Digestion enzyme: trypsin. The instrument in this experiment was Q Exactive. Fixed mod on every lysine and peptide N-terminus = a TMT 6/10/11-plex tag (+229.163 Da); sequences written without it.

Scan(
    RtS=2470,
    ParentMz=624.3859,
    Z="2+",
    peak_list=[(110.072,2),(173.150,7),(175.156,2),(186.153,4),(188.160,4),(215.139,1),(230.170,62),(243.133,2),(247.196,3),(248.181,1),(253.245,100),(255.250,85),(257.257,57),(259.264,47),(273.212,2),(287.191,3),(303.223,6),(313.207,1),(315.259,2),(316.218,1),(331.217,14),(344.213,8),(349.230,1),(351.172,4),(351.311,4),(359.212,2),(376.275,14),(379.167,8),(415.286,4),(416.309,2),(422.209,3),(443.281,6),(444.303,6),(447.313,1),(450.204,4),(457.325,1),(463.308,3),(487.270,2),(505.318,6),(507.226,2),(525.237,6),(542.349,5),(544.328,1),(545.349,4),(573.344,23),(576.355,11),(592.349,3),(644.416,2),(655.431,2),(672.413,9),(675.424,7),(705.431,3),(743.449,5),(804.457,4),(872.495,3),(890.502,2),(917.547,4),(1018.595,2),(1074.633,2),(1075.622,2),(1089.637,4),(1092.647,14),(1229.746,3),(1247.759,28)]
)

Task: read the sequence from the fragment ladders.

The precursor ion (m/z 624.3859, charge 2+) has a neutral mass of 1246.757 Da.

y-ion ladder, read starting at the C-terminus, from H2O plus a proton (19.018):
y1 376.275: +357.257 = K(+229.16)
y2 505.318: +129.043 = E
y3 576.355: +71.037 = A
y4 675.424: +99.069 = V
y6 917.547: +242.123 = perhaps E + L/I (order unknown)
The last y ion falls 330.22 short of MH+, which corresponds to T with the terminal +229.16

We read the b series from the N-terminus, starting from a proton (1.007):
b1 331.217: +330.210 = T with the terminal +229.16
b2 444.303: +113.086 = L/I
b3 573.344: +129.041 = E
b4 672.413: +99.069 = V
b5 743.449: +71.036 = A
b6 872.495: +129.046 = E
Last b ion to MH+ minus water: 357.26 = K(+229.16)

Peptide: TLEVAEK | calculated mass: 1246.754 Da. The mass differences alone cannot distinguish L from I.

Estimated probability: 0.99
Explained peaks: 230.170 intact tag, 303.223 a1, 331.217 b1, 376.275 y1, 416.309 a2, 444.303 b2, 505.318 y2, 545.349 a3, 573.344 b3, 576.355 y3, 644.416 a4, 672.413 b4, 675.424 y4, 743.449 b5, 872.495 b6, 917.547 y6, 1247.759 parent